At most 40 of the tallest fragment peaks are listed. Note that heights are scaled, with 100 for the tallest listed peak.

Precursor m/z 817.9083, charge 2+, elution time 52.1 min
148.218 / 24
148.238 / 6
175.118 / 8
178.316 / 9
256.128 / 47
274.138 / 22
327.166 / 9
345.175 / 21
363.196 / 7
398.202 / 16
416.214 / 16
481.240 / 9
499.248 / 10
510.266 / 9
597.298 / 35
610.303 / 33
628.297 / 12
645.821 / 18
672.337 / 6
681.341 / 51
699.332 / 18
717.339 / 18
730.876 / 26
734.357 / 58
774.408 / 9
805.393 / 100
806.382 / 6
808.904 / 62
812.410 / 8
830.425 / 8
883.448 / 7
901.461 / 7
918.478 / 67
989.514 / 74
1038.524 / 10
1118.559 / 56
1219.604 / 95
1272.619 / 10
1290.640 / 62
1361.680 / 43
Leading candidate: SSVAATEAIAHSFTSR, 0.99
PTMs: none
Monoisotopic mass: 1633.8060 Da
Error: -2.4 ppm
Backbone bonds with an ion: 13 of 15
Labelled peaks: 175.118: y1 | 363.196: y3 | 510.266: y4 | 597.298: y5 | 734.357: y6 | 805.393: y7 | 918.478: y8 | 989.514: y9 | 1118.559: y10 | 1219.604: y11 | 610.303: y11++ | 1290.640: y12 | 645.821: y12++ | 1361.680: y13 | 681.341: y13++ | 730.876: y14++ | 274.138: b3 | 345.175: b4 | 416.214: b5 | 717.339: b8 | 830.425: b9 | 901.461: b10 | 1038.524: b11 | 1272.619: b13 | 672.337: y13-H2O++ | 256.128: b3-H2O | 327.166: b4-H2O | 398.202: b5-H2O | 499.248: b6-H2O | 628.297: b7-H2O | 699.332: b8-H2O | 812.410: b9-H2O | 883.448: b10-H2O | 808.904: precursor-H2O++

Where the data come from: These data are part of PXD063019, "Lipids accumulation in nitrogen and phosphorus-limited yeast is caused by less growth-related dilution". The study's record names Yarrowia lipolytica and Rhodotorula toruloides. Sample conditions: strain: IFO0880; material: cells; method: label-free data-dependent acquisition, Orbitrap Fusion Lumos. The proteins were cleaved with trypsin. Fragmentation | HCD.